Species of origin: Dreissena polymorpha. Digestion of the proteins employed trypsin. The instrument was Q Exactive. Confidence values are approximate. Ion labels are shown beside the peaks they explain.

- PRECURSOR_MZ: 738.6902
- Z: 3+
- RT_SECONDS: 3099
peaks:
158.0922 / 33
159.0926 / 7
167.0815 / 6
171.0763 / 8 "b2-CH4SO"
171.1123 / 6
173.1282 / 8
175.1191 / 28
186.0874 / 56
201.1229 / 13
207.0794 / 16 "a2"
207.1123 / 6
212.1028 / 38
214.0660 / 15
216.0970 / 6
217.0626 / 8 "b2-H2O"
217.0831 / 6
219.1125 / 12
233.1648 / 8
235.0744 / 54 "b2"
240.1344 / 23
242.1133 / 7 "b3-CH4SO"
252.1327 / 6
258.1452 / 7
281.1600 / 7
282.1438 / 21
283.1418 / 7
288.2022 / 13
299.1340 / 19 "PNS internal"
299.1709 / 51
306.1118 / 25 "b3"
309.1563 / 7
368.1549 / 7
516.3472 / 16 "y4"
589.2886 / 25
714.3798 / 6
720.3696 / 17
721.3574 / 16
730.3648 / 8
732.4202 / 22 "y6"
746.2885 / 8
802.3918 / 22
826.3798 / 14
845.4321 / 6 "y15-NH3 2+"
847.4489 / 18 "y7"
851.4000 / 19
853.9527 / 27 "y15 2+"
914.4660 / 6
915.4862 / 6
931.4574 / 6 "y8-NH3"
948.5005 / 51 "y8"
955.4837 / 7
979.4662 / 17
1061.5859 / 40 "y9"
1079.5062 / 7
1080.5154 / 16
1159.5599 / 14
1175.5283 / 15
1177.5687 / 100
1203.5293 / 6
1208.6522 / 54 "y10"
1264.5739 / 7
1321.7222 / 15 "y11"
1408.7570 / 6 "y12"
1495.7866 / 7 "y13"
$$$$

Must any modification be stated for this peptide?
Yes. On the peptide: oxidation on M1.

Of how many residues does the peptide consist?
It has 20 residues.

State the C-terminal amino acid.
Lysine [K].

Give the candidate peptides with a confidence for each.
M[+15.9949]SASDPNSSIFLTDTDKQIK
ID confidence: 99%
Probably mixed in: NALPTQMC[+57.0215]QLATK (2+), giving b2 186.0874, b3 299.1709, y6 720.3696, y8 979.4662, y9 1080.5154, y10 1177.5687